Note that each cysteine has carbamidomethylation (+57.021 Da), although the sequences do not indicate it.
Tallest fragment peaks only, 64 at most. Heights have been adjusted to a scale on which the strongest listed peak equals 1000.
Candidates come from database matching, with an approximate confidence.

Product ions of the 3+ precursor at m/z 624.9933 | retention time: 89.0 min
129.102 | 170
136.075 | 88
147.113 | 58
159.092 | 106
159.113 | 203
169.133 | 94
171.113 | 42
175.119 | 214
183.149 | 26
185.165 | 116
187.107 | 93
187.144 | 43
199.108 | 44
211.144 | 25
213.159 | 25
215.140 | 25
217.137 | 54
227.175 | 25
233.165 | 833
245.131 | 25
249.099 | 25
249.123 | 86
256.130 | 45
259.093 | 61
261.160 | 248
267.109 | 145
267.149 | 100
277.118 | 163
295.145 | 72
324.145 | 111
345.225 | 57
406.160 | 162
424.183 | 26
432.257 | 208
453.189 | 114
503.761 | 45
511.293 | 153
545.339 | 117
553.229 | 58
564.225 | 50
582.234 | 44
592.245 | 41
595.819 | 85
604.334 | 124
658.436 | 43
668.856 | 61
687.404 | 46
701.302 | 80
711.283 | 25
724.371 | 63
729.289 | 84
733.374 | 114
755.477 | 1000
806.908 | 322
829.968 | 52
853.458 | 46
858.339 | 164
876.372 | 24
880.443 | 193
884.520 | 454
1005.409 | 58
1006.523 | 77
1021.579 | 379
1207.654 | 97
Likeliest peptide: IFFEEWHEPLISGIR
Certainty: near certain, 99%
Runners-up: none
Modified residues: none; Calculated monoisotopic mass: 1871.9570 Da; Share of listed intensity explained: 77%; Backbone bonds with an ion: 12 of 14; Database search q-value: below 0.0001; From protein: ABC transporter, periplasmic substrate-binding protein (MXAN_6042, Q1CZJ6); Taxon: Myxococcus xanthus; Neutral mass: 1871.958 Da
Ion assignments: Imm-W (159.092), internal GI (171.113), y1 (175.119), internal PL-CO (183.149), internal PL (211.144), internal LI (227.175), a2 (233.165), internal HE-H2O (249.099), internal FE-CO (249.123), internal EE (259.093), b2 (261.160), internal HE (267.109), internal FF-CO (267.149), internal FE (277.118), internal FF (295.145), internal WH (324.145), y3 (345.225), internal FEE (406.160), internal FFE (424.183), y4 (432.257), internal EWH (453.189), y9(2+) (511.293), y5 (545.339), internal FFEE (553.229), internal EEWH (582.234), internal FEEW (592.245), y10-NH3(2+) (595.819), y10(2+) (604.334), y11(2+) (668.856), y12-H2O(2+) (724.371), y12(2+) (733.374), y7 (755.477), y13(2+) (806.908), y14(2+) (880.443), y8 (884.520), y9 (1021.579), y10 (1207.654)

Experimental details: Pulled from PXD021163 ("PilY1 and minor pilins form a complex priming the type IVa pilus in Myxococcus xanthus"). Sample source (organism): Myxococcus xanthus DK 1622. Sample conditions: strain: DK1622 derivative. Peptides were produced with trypsin as the protease. Measured on Q Exactive.